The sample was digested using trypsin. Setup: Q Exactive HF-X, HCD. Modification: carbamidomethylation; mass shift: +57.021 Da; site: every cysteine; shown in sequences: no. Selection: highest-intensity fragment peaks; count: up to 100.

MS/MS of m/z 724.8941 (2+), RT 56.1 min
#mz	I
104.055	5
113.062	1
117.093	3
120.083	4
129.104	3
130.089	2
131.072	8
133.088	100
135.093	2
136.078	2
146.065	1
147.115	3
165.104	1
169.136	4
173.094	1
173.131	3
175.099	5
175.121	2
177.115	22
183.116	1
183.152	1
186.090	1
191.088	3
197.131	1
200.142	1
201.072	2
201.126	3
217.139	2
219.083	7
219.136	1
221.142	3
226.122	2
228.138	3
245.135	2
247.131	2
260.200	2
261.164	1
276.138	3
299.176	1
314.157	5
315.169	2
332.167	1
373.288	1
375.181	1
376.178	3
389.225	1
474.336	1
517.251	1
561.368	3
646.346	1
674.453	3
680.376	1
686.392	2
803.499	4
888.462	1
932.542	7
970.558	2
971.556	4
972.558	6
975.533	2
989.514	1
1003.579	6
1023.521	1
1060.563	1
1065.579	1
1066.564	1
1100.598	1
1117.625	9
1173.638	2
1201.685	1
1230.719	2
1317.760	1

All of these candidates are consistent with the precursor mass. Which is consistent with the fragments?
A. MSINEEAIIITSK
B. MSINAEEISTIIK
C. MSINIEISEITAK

B, sequence MSINAEEISTIIK. Matches among the b and y ions: 7 for A, 13 for B and 6 for C.

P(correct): 90%
Peak identities:
147.115: y1
260.200: y2
373.288: y3
474.336: y4
561.368: y5
674.453: y6
803.499: y7
932.542: y8
1003.579: y9
1117.625: y10
1230.719: y11
219.083: b2
332.167: b3
517.251: b5
129.104: y1-H2O
130.089: y1-NH3
1100.598: y10-NH3
201.072: b2-H2O
314.157: b3-H2O
191.088: a2
299.176: int INA
315.169: int SIN
104.055: imm(M)